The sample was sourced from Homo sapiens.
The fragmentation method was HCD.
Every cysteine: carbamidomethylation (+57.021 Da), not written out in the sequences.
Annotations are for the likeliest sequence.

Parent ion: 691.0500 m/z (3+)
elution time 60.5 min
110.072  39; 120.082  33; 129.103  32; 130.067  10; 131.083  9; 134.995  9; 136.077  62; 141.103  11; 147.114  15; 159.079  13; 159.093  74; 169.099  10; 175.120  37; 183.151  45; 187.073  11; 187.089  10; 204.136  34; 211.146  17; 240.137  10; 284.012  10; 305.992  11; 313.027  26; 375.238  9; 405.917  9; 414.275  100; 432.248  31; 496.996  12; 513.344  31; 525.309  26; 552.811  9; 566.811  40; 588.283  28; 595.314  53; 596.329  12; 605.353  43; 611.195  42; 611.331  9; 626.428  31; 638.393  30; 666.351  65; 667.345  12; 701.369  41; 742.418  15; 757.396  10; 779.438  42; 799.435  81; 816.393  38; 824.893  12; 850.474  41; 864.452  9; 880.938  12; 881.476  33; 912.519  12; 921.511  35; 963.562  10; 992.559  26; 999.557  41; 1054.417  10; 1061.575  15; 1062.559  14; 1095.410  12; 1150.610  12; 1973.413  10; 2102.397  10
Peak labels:
y1: 147.114
y4: 432.248
y5: 595.314
y6: 666.351
y7: 779.438
y8: 850.474
y9: 921.511
y1-H2O: 129.103
int PTAAAI: 525.309
imm Y: 136.077
Assignment: (+43.01)-VLRIINEPTAAAIAYGLDK
How sure: 90%
Next best: none in contention
Mods: carbamylation on the N-terminus; Molecular formula: C93H155N25O28; Theoretical neutral mass: 2070.1473 Da; Error: -9.2 ppm; Backbone bonds with an ion: 7 of 18; Measured neutral mass: 2070.128 Da; Order not fixed by the main ion series: V1-A10, G16-D18